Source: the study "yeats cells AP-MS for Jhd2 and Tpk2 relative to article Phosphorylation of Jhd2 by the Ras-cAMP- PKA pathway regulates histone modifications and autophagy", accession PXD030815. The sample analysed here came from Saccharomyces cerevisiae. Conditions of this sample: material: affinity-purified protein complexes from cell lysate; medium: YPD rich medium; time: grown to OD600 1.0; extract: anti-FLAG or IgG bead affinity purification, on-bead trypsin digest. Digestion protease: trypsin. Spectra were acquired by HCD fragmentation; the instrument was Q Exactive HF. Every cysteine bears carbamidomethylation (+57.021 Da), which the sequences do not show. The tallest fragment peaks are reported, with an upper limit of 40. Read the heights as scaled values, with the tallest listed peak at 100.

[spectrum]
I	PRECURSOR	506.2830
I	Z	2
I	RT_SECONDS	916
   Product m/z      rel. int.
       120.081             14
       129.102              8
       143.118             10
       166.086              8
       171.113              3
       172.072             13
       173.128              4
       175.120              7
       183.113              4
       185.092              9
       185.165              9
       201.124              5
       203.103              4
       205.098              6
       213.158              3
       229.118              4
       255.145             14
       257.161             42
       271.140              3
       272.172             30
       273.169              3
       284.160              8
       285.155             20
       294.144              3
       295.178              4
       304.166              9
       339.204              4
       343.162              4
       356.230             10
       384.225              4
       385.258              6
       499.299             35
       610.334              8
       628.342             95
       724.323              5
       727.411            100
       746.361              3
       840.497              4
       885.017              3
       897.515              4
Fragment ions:
ion	m/z
y1+ +R	175.12
y2+ +P	272.17
y3+ +I	385.26
y4+ +N	499.30
y5+ +E	628.34
y6+ +V	727.41
y7+ +L	840.50
y8+ +G	897.52
b3+ +GGG	172.07
b4+ +L	285.16
b5+ +V	384.23
y2-NH3+	255.15
y5-H2O+	610.33
a4+	257.16
a5+	356.23
int(GL-CO)	143.12
int(GL)	171.11
int(LV-CO)	185.17
int(VE-CO)	201.12
int(LV)	213.16
int(VE)	229.12
int(VEN)	343.16
Interpretation: GGGLVENIPR (secure, 99%)
Formula: C43H74N14O14; Monoisotopic mass: 1010.5509 Da; Precursor error: +0.5 ppm; Intensity explained: 81%; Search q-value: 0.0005; Protein's organism: Saccharomyces cerevisiae